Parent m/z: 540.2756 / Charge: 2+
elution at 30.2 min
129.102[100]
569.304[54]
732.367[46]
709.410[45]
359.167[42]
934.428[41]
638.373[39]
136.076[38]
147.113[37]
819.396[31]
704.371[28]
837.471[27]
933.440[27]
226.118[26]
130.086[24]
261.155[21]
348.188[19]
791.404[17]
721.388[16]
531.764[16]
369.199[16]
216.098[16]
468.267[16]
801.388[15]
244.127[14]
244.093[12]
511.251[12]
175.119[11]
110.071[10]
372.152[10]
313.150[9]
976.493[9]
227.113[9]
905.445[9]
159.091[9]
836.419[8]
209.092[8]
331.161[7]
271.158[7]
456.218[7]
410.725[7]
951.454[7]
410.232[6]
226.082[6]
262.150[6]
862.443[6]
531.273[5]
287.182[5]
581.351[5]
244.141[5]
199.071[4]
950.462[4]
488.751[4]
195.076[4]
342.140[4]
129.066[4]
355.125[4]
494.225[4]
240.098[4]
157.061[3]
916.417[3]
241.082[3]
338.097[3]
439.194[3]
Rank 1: SRDPIYSNK (99%)
Modified residues: none | Mass error: -3.8 ppm | Order not fixed by the main ion series: S1-R2
Peak identities:
129.102[100] y1-H2O
569.304[54] b5
732.367[46] b6
709.410[45] ?
359.167[42] b3
934.428[41] ?
638.373[39] ?
136.076[38] Y immonium
147.113[37] y1
819.396[31] b7
704.371[28] a6
837.471[27] ?
933.440[27] b8
226.118[26] ?
130.086[24] y1-NH3
261.155[21] y2
348.188[19] y3
791.404[17] a7
721.388[16] y6
531.764[16] parent-NH3++
369.199[16] ?
216.098[16] ?
468.267[16] ?
801.388[15] b7-H2O
244.127[14] y2-NH3
244.093[12] ?
511.251[12] y4
175.119[11] ?
110.071[10] ?
372.152[10] ?
313.150[9] ?
976.493[9] ?
227.113[9] b2-NH3
905.445[9] a8
159.091[9] ?
836.419[8] y7
209.092[8] ?
331.161[7] y3-NH3
271.158[7] ?
456.218[7] b4
410.725[7] ?
951.454[7] ?
410.232[6] ?
226.082[6] ?
262.150[6] ?
862.443[6] ?
531.273[5] parent-H2O++
287.182[5] ?
581.351[5] ?
244.141[5] b2
199.071[4] ?
950.462[4] ?
488.751[4] ?
195.076[4] ?
342.140[4] b3-NH3
129.066[4] ?
355.125[4] ?
494.225[4] y4-NH3
240.098[4] ?
157.061[3] ?
916.417[3] b8-NH3
241.082[3] ?
338.097[3] ?
439.194[3] b4-NH3

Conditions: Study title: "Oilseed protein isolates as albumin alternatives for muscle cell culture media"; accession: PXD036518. Recorded for this sample: organism: Glycine max; material: soybean protein isolate; extract: alkaline extraction, acid precipitation, soluble at pH 7.2, ultrafiltration 3 kDa. The protease used was trypsin. Mass spectrometer Orbitrap Exploris 480, fragmentation HCD.